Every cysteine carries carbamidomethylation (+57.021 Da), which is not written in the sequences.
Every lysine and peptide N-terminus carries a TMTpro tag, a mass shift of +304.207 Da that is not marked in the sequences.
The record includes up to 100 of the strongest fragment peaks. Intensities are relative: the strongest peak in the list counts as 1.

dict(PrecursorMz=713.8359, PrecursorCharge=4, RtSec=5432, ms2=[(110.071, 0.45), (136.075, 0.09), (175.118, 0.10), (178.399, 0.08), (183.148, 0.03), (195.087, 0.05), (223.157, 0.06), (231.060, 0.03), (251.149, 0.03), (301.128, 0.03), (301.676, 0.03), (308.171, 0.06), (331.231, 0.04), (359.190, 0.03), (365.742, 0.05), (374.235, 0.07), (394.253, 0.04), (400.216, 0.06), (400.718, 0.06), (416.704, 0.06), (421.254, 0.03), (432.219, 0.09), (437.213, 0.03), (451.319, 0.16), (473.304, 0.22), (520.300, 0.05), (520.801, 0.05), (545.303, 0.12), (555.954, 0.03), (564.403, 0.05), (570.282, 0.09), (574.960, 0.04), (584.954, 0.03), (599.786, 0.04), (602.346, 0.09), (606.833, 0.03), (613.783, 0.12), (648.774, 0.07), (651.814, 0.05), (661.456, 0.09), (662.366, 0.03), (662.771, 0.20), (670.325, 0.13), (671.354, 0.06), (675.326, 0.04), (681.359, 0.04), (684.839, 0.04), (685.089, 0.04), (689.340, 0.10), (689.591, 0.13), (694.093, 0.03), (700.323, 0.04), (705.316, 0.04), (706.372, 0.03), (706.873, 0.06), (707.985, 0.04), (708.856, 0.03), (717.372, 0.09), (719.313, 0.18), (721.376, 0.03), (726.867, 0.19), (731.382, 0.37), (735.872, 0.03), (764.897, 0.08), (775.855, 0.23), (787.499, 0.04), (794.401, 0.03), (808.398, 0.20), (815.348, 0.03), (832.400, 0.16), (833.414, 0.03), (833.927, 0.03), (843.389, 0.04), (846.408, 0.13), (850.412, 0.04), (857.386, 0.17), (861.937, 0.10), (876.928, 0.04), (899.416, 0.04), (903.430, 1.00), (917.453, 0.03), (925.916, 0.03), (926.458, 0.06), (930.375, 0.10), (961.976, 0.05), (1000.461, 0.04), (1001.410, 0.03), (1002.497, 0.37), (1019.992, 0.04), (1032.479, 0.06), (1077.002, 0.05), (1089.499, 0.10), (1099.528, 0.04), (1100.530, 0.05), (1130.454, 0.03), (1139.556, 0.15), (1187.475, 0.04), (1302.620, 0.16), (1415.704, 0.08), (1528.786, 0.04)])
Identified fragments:
  110.071 imm(H)
  136.075 imm(Y)
  175.118 y1
  195.087 int. GH
  223.157 int. HL-CO
  231.060 int. DD
  251.149 int. HL
  301.128 int. YH
  308.171 int. GHL
  421.254 int. GHLI
  432.219 y3
  437.213 int. EGHL
  473.304 b2-H3PO4
  545.303 y4
  555.954 y13+++
  570.282 y9++
  574.960 y14+++
  602.346 b3-H3PO4
  613.783 b9-H3PO4++
  651.814 y10++
  662.771 b9++
  670.325 b10-H3PO4++
  689.340 prec-H3PO4++++
  689.591 prec-H3PO4++++ iso1
  700.323 b3
  707.985 b16+++
  717.372 b4-H3PO4
  719.313 b10++
  726.867 b11-H3PO4++
  731.382 y5
  764.897 y12++
  775.855 b11++
  808.398 b12-H3PO4++
  815.348 b4
  832.400 b5-H3PO4
  846.408 y6
  857.386 b12++
  861.937 y14++
  876.928 b13-H3PO4++
  903.430 y7
  917.453 y15-H2O++
  925.916 b13++
  926.458 y15++
  930.375 b5
  961.976 y16++
  1001.410 b6
  1002.497 y8
  1032.479 b7-H3PO4
  1077.002 y18++
  1089.499 b8-H3PO4
  1130.454 b7
  1139.556 y9
  1187.475 b8
  1302.620 y10
  1415.704 y11
  1528.786 y12
Top candidate: S(+79.97)VEDDAEGHLIYHVGDWLQER (0.99)
Modified residues: phosphorylation on S1
Elemental formula: C116[13C]7H184N31[15N]2O43P
Calculated monoisotopic mass: 2851.3139 Da
Intensity explained: 77%
Bonds covered: 17 of 20
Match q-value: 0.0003
Source protein: Dual specificity protein kinase CLK2 (CLK2, P49760)
Protein positions: 142-162
Measured neutral mass: 2851.314 Da
Order taken from the database: S1-E3, Q19-E20

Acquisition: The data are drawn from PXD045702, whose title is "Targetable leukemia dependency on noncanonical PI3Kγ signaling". The material is from Homo sapiens. The sample: extract: phosphopeptide enrichment (Fe-NTA). Protease for the digest: trypsin. Measured on Orbitrap Fusion Lumos (HCD).